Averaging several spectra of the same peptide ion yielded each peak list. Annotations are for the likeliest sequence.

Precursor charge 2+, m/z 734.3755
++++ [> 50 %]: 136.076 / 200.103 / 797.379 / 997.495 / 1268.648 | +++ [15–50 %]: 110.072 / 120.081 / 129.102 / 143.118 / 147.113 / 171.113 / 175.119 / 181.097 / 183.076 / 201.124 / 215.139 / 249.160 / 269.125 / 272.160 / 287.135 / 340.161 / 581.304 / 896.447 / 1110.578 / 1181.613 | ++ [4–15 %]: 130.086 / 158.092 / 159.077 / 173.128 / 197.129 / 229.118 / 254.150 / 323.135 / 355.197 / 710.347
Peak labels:
y_1: 175.119
y_5: 581.304
y_6: 710.347
y_7: 797.379
y_8: 896.447
y_9: 997.495
y_10: 1110.578
y_11: 1181.613
y_12: 1268.648
b_2: 200.103
b_3: 287.135
y_1-NH3: 158.092
b_2-NH3: 183.076
b_3-H2O: 269.125
b_4-H2O: 340.161
internal SA: 159.077
internal TV-CO: 173.128
internal LT-H2O: 197.129
internal TV: 201.124
internal LT: 215.139
internal SAL-H2O: 254.150
internal SAL: 272.160
imm F: 120.081
Assignment: AQSALTVSETTFGR
Confidence: 99%
Modifications: none; Elemental formula: C62H102N18O23; Monoisotopic mass: 1466.7365 Da; Cleavages seen: 9 of 13; Protein match: Large ribosomal subunit protein uL4 (rplD, P60723); Protein positions: 8-21; Organism: Escherichia coli

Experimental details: The sample was sourced from Escherichia coli. MS2 fragmentation method: HCD.